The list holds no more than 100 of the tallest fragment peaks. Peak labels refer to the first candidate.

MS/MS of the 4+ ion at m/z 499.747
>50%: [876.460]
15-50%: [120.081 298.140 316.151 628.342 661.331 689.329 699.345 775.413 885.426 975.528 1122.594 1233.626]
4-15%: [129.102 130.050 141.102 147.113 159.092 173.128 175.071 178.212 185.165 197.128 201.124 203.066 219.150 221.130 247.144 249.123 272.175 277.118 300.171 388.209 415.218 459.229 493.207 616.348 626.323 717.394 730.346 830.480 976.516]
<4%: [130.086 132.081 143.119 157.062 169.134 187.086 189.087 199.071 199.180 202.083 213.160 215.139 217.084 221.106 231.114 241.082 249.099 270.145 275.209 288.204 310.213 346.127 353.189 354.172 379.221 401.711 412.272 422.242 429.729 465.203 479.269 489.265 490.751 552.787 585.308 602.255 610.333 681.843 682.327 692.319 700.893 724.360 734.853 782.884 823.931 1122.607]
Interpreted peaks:
147.113	y1 +K
275.209	y2 +K
412.272	y3 +H
628.342	y5 +ES
775.413	y6 +F
388.209	y6²⁺
876.460	y7 +T
975.528	y8 +V
1122.594	y9 +F
626.323	y10²⁺ +E
203.066	b2 +DS
316.151	b3 +L
415.218	b4 +V
129.102	y1-H2O
130.086	y1-NH3
610.333	y5-H2O
429.729	y7-H2O²⁺
1233.626	y10-H2O
681.843	y11-H2O²⁺
682.327	y11-NH3²⁺
298.140	b3-H2O
175.071	a2
173.128	SL-CO internal
185.165	LV-CO internal
189.087	SE-CO internal
199.071	SE-H2O internal
201.124	SL internal
202.083	NS internal
213.160	LV internal
217.084	SE internal
219.150	FV-CO internal
221.130	TF-CO internal
231.114	TF-H2O internal
247.144	FV internal
249.123	TF internal
277.118	EF internal
346.127	SEE internal
465.203	TFES internal
120.081	imm(F)
Call: DSLVNSEEFVTFESHKK
Confidence: 99%
Formula: C88H134N22O31
Calculated monoisotopic mass: 1994.9585 Da
Explained intensity: 59%
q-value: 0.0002
Protein match: WD repeat-containing protein 18 (LOC113499888, A0A7E5W6N1)
Protein positions: 262-278
Organism: Trichoplusia ni
Observed mass: 1994.959 Da
Order not shown by the fragments: D1-S2, N5-E7, E13-S14

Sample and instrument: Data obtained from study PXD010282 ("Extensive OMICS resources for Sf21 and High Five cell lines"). Species listed for the study: Spodoptera frugiperda and Trichoplusia ni. Sample details: strain: High Five; material: cells; extract: tryptic peptides, high pH reversed-phase prefractionated; method: MaxQuant Andromeda peak list, HCD FTMS. Digestion enzyme: trypsin. Fragment peaks have been charge-reduced to 1+ wherever their charge could be determined.